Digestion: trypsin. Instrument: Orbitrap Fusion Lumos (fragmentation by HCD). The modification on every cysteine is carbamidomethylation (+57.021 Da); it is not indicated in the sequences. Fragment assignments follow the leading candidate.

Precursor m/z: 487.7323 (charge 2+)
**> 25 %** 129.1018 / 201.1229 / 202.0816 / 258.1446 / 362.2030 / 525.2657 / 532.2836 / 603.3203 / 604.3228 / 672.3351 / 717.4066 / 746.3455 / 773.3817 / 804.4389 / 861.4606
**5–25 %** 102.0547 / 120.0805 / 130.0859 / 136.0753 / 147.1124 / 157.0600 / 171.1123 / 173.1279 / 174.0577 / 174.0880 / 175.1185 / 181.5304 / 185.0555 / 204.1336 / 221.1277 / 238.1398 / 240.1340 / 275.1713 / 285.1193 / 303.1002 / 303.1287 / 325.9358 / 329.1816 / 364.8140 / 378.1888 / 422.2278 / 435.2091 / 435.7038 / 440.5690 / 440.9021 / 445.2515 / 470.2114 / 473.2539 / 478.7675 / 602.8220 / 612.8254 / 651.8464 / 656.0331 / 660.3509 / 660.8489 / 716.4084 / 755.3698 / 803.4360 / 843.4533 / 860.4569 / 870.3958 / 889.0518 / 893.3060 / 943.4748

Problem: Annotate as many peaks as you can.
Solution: y1 147.1124, y2 204.1336, y3 275.1713, y4 362.2030, y5 525.2657, y6 672.3351, y7 773.3817, b2 202.0816, b3 303.1287, y1-H2O 129.1018, y1-NH3 130.0859, y3-NH3 258.1446, y7-H2O 755.3698, y7-H2O++ 378.1888, y8-NH3 870.3958, y8-H2O++ 435.2091, y8-NH3++ 435.7038, b2-NH3 185.0555, b3-H2O 285.1193, a2 174.0880, immonium F 120.0805, immonium Y 136.0753

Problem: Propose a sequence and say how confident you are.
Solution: {"SNTFYSAGK": "almost certain, 99%"}
Another precursor seems to contribute: IGSLASGNVR, charge 2, m/z 487.27; its peaks: b2 171.1123, y1 175.1185, y4 445.2515, y5 532.2836, y6 603.3203, y7 716.4084, y8 803.4360, y9 860.4569